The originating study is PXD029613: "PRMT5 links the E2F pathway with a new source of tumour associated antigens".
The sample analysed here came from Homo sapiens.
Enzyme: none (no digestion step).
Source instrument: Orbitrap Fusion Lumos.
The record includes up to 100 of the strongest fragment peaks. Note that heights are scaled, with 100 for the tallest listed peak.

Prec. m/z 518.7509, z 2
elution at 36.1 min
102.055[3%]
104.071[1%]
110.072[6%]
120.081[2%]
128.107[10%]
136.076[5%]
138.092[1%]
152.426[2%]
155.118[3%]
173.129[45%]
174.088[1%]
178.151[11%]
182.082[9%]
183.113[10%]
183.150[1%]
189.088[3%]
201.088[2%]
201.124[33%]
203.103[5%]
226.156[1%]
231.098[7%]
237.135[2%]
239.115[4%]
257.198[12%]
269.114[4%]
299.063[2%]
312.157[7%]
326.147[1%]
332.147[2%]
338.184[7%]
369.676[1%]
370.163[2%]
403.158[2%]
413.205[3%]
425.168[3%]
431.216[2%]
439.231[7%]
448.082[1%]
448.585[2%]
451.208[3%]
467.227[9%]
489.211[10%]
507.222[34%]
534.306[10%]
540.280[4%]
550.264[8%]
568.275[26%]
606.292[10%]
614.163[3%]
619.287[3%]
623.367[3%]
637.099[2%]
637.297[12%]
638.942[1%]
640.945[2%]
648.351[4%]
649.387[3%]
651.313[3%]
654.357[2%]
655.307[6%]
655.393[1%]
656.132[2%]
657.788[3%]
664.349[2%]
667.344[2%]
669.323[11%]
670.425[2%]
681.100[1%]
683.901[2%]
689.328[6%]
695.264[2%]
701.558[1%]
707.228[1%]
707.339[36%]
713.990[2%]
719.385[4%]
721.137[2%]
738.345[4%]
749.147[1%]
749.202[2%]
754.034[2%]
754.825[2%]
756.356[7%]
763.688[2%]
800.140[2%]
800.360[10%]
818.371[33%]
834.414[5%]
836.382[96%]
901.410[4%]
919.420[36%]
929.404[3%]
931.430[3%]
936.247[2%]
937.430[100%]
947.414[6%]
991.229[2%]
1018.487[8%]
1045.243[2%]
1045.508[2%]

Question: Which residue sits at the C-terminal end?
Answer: The residue is tyrosine (Y).

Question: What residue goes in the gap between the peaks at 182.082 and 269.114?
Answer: Subtraction gives 87.032, which matches the residue mass of serine (S) (87.032).

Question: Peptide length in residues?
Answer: A total of 9 residues.

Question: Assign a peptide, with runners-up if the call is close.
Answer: VTETVHTSY
Reliability: near certain

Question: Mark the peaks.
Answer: y8 = 937.430, y7 = 836.382, a2 = 173.129, y8-H2O = 919.420, y6 = 707.339, y4 = 507.222, y7-H2O = 818.371, b2 = 201.124, b2-H2O = 183.113, y5 = 606.292, y4-H2O = 489.211, int ETVH = 467.227, y1 = 182.082, b3-H2O = 312.157, int TE = 231.098, int TVHT = 439.231, int TVH = 338.184, y6-H2O = 689.328, imm(H) = 110.072, int TE-CO = 203.103, imm(Y) = 136.076, int HT = 239.115, y2 = 269.114, b4-H2O = 413.205, imm(E) = 102.055, int TS = 189.088, int VH = 237.135, b4 = 431.216, y3 = 370.163, b6 = 667.344, int TET = 332.147, int HTS = 326.147